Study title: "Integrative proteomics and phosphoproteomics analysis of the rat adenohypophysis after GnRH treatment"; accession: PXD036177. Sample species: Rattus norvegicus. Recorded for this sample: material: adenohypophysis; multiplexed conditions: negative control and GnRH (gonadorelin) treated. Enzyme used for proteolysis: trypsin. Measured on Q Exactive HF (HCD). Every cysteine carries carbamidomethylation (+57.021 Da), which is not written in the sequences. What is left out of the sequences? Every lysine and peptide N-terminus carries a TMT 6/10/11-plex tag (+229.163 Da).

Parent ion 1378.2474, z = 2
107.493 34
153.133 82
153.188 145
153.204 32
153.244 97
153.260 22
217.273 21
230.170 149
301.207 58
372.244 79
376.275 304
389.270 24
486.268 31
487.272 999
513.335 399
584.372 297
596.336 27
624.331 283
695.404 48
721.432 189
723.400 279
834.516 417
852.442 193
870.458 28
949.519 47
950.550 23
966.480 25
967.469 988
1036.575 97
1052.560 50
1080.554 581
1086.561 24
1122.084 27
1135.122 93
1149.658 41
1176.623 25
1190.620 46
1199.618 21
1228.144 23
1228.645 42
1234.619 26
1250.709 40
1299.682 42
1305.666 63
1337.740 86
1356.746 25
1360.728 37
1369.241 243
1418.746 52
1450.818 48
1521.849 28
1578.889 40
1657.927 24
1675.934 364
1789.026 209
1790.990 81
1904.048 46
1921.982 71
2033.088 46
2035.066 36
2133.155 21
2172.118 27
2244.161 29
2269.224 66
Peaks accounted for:
m/z 230.170: tag ion
m/z 301.207: b1
m/z 372.244: b2
m/z 376.275: y1
m/z 487.272: b3
m/z 513.335: y2
m/z 584.372: y3
m/z 596.336: a4
m/z 624.331: b4
m/z 695.404: a5
m/z 721.432: y4
m/z 723.400: b5
m/z 834.516: y5
m/z 852.442: b6
m/z 967.469: b7
m/z 1036.575: y7
m/z 1052.560: a8
m/z 1080.554: b8
m/z 1086.561: b19^2+
m/z 1122.084: b20^2+
m/z 1135.122: y19^2+
m/z 1149.658: y8
m/z 1190.620: b21^2+
m/z 1228.144: y21^2+
m/z 1228.645: y21^2+ 13C
m/z 1234.619: b10
m/z 1250.709: y9
m/z 1305.666: b11
m/z 1337.740: y10
m/z 1369.241: prec-H2O^2+
m/z 1418.746: b12
m/z 1450.818: y11
m/z 1521.849: y12
m/z 1578.889: y13
m/z 1657.927: y14-H2O
m/z 1675.934: y14
m/z 1789.026: y15
m/z 1904.048: y16
m/z 1921.982: b17
m/z 2033.088: y17
m/z 2035.066: b18
m/z 2172.118: b19
m/z 2269.224: y19
Match: AADHVEDLPGALSTLSDLHAHK
Assignment confidence: 99%
Formula: C115[13C]8H197N31[15N]2O38 | Theoretical neutral mass: 2754.4706 Da | Precursor mass error: +3.5 ppm | Cleavages seen: 20 of 21 | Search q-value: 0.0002 | Measured neutral mass: 2754.480 Da